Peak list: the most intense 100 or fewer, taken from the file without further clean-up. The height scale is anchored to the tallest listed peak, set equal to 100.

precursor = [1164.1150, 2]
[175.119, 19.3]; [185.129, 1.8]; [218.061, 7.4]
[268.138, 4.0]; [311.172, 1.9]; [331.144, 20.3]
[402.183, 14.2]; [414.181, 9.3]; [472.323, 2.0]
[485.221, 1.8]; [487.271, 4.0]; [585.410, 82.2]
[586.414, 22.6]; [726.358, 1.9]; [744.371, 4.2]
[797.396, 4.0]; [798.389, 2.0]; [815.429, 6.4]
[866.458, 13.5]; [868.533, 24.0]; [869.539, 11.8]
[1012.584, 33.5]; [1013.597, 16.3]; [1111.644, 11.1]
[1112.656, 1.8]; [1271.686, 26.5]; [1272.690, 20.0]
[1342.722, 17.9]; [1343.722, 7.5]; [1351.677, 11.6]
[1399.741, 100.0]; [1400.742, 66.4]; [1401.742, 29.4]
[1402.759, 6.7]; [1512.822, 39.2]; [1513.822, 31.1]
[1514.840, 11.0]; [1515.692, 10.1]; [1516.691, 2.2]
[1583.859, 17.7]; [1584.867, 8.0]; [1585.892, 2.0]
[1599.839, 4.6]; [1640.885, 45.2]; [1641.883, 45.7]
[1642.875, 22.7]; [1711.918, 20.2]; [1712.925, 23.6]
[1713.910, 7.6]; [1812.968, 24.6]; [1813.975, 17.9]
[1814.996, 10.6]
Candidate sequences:
1) ALC(cam)GLTAGAIGAC(cam)VGSPADLALIR: 0.99
Formula: C99H171N29O31S2
Calculated monoisotopic mass: 2326.2137 Da
Error: +0.7 ppm
Interpreted peaks: 175.119 y1, 185.129 b2, 218.061 internal-C(cam)G, 331.144 internal-LC(cam)G, 402.183 b4, 472.323 y4, 585.410 y5, 586.414 y5 isotope, 726.358 b8-H2O, 744.371 b8, 797.396 b9-H2O, 868.533 y8, 869.539 y8 isotope, 1012.584 y10, 1013.597 y10 isotope, 1111.644 y11, 1112.656 y11 isotope, 1271.686 y12, 1272.690 y12 isotope, 1342.722 y13, 1343.722 y13 isotope, 1399.741 y14, 1400.742 y14 isotope, 1401.742 y14 2nd isotope, 1512.822 y15, 1513.822 y15 isotope, 1583.859 y16, 1584.867 y16 isotope, 1640.885 y17, 1641.883 y17 isotope, 1642.875 y17 2nd isotope, 1711.918 y18, 1712.925 y18 isotope, 1812.968 y19, 1813.975 y19 isotope

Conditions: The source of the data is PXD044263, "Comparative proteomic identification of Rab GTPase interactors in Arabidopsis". The sample comes from Arabidopsis thaliana. Sample conditions: strain: Col-0; material: roots; treatment: naphthyl acetic acid; dose: 5 µM; time: 3 days after treatment (17 days growth); medium: 0.3x Murashige and Skoog, 1% sucrose, liquid; extract: anti-GFP co-immunoprecipitation of crosslinked microsomes. The digesting enzyme was trypsin. Acquisition instrument: Q Exactive.